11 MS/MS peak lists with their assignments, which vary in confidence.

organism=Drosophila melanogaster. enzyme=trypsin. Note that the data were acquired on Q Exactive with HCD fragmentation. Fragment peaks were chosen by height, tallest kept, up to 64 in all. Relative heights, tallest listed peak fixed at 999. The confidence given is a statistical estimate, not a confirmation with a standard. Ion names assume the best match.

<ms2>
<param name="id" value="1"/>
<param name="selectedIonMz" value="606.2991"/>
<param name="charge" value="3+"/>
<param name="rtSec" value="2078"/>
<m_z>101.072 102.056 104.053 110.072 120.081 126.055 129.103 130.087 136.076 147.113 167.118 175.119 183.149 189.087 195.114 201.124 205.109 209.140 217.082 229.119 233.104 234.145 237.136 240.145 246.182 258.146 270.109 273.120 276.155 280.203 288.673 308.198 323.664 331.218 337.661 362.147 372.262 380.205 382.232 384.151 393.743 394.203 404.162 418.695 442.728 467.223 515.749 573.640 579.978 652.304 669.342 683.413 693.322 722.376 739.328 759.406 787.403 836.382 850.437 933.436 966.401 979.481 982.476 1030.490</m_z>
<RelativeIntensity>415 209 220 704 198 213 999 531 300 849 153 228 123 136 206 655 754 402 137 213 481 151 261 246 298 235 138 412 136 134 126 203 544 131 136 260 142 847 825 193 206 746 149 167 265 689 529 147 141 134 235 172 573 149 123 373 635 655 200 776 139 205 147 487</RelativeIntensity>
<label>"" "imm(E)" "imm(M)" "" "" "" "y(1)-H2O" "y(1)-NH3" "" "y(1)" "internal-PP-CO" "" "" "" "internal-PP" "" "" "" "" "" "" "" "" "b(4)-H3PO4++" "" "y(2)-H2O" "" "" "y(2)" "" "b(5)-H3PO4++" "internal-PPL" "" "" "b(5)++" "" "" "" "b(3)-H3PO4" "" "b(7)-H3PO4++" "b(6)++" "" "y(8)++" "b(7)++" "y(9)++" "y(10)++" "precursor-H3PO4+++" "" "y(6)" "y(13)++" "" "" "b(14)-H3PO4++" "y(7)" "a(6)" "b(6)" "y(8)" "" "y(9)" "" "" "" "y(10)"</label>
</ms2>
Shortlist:
#1 RRS[Phospho]PPLPPPSSSAMEK | very high

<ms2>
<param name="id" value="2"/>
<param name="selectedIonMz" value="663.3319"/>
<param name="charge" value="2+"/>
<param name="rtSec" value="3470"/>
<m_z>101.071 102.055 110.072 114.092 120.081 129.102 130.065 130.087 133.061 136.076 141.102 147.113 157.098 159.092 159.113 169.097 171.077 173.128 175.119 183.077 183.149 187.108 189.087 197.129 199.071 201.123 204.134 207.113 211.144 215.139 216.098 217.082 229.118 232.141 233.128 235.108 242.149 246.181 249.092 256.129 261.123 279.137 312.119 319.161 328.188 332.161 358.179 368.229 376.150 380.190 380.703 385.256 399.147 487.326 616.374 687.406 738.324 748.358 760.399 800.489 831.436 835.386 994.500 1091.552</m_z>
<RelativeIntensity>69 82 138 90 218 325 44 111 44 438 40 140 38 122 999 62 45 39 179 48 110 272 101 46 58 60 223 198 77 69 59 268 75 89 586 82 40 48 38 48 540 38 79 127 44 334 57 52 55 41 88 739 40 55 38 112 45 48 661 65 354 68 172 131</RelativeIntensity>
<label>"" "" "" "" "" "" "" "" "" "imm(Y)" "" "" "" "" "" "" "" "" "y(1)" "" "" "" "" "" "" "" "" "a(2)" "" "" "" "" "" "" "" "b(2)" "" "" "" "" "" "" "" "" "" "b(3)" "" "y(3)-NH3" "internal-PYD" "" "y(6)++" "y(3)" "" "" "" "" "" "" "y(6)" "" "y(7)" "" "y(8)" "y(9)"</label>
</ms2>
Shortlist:
#1 YAPYAPYDPLR | very high

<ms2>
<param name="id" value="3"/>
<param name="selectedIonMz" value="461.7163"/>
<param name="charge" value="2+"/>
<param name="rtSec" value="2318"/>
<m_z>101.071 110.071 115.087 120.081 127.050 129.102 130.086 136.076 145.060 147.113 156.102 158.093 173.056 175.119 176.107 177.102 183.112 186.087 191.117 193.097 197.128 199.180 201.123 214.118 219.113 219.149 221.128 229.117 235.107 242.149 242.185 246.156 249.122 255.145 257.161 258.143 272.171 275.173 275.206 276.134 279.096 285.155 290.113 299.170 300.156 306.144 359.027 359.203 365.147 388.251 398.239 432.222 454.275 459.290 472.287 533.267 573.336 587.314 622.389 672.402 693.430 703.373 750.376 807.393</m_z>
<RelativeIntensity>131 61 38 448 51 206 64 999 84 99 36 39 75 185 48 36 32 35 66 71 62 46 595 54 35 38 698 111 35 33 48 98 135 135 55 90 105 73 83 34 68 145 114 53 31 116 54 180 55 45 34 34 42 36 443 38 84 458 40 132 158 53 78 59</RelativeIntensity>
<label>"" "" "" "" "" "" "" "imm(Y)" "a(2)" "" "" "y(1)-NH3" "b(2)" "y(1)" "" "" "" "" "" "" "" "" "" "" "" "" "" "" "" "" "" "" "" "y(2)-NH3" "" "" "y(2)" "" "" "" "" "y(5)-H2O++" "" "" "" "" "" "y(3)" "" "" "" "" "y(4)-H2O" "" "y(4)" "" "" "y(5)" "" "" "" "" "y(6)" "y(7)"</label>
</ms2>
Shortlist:
#1 N[Deamidated]GYDLSPR | very high

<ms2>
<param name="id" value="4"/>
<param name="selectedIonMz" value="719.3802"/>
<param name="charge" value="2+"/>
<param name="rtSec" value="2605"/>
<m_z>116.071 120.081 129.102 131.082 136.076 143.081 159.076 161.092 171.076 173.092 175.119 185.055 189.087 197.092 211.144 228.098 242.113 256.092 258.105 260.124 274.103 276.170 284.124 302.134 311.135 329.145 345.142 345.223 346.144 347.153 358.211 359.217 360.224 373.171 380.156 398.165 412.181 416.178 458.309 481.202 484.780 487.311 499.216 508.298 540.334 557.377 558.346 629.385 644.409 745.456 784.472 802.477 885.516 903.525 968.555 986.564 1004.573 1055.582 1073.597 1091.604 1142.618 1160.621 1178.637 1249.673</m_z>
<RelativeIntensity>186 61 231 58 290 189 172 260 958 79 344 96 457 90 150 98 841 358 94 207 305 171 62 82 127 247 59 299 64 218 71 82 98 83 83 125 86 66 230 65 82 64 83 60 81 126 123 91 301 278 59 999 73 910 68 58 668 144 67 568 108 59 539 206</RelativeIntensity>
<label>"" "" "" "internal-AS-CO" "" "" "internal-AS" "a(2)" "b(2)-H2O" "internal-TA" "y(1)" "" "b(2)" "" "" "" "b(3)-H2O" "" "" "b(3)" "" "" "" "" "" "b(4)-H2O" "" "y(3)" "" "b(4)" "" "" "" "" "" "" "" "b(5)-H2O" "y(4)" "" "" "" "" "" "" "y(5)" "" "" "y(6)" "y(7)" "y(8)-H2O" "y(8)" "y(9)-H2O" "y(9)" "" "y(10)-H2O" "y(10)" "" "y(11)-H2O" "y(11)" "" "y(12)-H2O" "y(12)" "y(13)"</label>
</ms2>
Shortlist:
#1 STASSTTGTSVLGIR | very high

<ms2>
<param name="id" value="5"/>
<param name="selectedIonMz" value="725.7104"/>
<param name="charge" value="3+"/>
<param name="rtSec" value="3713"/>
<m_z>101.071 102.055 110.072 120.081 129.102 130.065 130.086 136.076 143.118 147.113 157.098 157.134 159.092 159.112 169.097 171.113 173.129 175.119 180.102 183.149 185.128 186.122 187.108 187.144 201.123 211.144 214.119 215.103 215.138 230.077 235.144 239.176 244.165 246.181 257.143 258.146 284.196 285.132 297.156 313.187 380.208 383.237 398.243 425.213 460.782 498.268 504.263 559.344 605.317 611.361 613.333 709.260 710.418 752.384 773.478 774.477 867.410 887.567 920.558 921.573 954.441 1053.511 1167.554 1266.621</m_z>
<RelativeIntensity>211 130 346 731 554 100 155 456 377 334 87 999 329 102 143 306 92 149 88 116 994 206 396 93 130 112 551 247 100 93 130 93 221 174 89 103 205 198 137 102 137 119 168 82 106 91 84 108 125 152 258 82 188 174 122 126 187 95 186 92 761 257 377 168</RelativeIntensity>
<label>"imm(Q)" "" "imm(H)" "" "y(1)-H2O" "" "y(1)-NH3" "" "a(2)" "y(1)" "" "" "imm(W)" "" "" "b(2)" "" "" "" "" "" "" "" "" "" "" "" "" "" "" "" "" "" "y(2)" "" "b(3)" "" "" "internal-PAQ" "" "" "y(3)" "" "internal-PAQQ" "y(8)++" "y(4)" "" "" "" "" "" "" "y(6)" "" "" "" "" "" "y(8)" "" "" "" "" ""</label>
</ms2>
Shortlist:
#1 GLSPAQQWAN[Deamidated]NSPLVLDHVK | low
#2 GLSPAQQWANN[Deamidated]SPLVLDHVK | very low
#3 GLSPAQQ[Deamidated]WANNSPLVLDHVK | very low

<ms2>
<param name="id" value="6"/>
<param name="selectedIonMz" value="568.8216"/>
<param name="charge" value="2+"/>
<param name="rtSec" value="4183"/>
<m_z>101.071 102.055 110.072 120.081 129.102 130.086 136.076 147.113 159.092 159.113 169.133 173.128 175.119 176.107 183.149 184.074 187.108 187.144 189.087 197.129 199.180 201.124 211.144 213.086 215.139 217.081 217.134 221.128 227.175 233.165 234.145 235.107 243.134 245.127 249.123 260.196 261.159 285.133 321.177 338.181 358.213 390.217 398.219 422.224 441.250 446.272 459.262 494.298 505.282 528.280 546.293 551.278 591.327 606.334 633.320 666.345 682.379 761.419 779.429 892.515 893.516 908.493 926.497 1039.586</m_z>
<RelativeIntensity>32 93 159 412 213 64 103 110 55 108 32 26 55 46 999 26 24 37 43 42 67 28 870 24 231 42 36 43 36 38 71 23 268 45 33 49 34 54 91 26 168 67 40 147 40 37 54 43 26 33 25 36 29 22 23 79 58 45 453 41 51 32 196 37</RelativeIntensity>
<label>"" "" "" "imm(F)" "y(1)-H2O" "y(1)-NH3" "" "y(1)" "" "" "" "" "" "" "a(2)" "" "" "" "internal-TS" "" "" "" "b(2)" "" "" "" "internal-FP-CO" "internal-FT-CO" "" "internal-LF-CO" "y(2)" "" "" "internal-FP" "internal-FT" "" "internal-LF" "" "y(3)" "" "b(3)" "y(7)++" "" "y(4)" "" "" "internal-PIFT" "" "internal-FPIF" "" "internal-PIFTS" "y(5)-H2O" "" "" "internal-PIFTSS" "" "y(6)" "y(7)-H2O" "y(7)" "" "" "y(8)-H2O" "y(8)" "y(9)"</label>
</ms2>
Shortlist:
#1 PLFPIFTSSK | very high

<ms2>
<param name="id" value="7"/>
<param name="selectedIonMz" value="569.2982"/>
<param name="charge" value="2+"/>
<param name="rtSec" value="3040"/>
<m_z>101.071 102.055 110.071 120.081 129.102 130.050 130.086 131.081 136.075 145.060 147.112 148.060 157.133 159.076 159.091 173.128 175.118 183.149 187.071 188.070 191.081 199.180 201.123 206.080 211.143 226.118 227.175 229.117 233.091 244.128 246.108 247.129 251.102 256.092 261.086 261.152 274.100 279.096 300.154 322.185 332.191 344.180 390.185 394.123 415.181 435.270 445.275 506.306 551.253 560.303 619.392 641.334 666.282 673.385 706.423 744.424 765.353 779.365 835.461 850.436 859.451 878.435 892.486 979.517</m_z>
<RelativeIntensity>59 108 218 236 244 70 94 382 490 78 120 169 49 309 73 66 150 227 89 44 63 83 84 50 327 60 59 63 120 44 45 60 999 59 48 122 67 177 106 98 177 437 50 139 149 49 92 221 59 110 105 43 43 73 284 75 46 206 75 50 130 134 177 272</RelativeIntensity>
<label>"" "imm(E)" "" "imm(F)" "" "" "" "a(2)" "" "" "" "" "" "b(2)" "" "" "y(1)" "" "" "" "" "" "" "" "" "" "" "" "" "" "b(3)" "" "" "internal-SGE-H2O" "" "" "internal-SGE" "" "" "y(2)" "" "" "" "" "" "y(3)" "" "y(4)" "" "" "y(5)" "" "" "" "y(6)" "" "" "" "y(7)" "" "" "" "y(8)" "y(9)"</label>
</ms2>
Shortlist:
#1 SASGESIAIFR | very high

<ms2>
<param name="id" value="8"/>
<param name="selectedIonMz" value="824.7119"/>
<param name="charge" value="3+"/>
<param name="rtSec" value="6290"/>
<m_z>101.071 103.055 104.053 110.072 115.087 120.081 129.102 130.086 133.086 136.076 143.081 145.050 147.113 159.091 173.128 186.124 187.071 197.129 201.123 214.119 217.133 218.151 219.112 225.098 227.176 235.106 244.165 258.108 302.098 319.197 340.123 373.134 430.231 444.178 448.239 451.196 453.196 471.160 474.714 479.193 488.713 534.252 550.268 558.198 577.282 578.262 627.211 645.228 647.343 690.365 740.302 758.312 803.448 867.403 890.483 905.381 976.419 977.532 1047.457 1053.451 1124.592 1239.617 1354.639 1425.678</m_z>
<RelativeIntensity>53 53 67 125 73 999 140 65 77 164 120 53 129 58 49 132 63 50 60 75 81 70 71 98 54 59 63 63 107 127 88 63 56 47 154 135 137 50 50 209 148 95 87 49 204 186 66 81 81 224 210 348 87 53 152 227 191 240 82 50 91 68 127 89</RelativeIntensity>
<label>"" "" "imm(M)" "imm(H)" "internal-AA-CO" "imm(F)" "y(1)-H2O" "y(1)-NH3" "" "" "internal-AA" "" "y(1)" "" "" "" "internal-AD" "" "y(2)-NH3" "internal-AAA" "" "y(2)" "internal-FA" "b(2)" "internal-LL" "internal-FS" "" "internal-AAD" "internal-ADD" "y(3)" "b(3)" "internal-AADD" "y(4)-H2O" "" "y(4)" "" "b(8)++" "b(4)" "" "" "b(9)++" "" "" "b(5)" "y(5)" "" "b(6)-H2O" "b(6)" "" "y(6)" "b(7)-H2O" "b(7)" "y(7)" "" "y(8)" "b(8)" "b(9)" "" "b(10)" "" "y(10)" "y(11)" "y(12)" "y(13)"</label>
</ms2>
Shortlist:
#1 SHDMSSLFAAADDFSSLLEETAK | very high

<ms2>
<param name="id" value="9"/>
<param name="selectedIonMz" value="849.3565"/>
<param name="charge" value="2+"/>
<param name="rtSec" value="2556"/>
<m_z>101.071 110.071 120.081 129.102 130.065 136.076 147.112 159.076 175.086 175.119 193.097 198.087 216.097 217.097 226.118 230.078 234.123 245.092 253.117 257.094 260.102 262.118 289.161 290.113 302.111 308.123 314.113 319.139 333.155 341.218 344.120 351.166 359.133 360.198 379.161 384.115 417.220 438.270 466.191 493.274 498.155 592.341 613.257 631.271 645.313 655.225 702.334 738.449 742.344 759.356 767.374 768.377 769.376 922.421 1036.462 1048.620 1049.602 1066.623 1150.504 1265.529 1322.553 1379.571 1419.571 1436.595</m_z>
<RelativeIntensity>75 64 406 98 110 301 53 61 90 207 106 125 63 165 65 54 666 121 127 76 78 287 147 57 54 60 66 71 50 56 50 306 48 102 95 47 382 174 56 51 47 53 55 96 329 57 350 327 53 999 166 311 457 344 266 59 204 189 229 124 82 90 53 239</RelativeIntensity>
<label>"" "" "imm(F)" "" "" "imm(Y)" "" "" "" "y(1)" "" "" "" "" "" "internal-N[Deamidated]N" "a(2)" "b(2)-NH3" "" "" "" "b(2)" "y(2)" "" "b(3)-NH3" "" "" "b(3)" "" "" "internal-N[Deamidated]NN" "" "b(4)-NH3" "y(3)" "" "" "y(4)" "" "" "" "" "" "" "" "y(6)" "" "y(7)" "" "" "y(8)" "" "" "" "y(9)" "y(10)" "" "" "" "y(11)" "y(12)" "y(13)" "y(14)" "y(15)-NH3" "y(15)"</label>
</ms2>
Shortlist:
#1 NFGGGN[Deamidated]NNYGGPMGANR | very high

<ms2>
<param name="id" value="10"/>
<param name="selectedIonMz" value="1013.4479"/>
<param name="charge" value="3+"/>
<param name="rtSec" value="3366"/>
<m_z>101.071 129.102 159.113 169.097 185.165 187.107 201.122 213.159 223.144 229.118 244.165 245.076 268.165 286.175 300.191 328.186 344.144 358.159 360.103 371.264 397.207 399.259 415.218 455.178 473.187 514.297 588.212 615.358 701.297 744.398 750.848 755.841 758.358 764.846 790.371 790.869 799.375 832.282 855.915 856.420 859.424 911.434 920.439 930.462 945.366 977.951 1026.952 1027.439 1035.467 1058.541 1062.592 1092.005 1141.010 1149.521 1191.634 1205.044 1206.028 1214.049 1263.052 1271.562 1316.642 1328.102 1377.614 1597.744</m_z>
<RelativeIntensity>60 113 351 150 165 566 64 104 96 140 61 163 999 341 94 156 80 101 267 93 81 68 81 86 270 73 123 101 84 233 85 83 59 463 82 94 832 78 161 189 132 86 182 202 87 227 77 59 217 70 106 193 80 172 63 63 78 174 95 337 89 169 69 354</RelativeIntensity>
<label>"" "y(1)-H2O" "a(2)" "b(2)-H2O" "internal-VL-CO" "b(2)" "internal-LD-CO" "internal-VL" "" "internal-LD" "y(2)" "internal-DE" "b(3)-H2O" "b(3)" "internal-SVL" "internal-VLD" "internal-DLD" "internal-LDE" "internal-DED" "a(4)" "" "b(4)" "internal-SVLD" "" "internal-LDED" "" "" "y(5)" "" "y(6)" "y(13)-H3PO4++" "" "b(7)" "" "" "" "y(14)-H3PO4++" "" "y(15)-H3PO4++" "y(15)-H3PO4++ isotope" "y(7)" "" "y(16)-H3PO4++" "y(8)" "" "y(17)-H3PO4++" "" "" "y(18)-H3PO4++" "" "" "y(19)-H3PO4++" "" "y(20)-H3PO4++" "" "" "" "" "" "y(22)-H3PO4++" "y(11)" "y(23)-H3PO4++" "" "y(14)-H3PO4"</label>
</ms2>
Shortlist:
#1 VSVLDEDLDDELPS[Phospho]DEEKADETNRPK | high

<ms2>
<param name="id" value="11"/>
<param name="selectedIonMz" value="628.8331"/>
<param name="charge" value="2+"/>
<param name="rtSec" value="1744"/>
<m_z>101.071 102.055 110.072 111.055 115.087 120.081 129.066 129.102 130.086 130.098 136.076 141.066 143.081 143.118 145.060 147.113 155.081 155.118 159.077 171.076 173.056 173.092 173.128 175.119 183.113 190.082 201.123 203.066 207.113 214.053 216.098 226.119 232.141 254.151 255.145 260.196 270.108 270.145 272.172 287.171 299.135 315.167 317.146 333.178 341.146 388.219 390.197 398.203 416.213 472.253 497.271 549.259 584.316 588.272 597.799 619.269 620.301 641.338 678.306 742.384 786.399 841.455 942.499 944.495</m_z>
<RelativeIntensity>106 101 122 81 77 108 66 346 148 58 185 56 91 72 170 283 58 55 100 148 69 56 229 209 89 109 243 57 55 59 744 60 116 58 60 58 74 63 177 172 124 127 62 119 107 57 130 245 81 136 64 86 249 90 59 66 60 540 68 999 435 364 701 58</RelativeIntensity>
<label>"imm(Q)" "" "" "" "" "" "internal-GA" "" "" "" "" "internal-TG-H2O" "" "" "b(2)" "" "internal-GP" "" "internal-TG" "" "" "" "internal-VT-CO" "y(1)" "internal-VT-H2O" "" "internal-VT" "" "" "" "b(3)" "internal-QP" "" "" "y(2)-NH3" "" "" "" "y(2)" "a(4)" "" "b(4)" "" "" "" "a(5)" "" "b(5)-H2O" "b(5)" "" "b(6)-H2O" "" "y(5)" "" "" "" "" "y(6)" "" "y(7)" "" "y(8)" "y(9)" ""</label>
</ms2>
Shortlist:
#1 SGAVTVTGPSQPR | very high